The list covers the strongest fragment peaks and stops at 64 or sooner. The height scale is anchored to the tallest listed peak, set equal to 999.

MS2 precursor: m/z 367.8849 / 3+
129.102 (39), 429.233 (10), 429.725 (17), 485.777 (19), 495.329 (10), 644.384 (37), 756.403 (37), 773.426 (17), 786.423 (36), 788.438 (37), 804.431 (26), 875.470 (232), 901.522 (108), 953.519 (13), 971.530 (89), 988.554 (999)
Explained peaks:
644.384  y5
773.426  y6
901.522  y7
988.554  y8
485.777  b8^2
756.403  y6-NH3
971.530  y8-NH3
953.519  b8-NH3
Match: ISKERERAL
Chance of being right: 50%
Competing matches: ISKERERAI, 50%
Leucine and isoleucine cannot be told apart here.
Measured neutral mass: 1100.633 Da

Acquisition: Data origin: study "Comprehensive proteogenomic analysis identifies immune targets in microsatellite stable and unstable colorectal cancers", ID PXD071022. The sample material stems from Homo sapiens. Keep in mind that nobody digested this sample with a protease before measuring it. These spectra were measured on Orbitrap Ascend.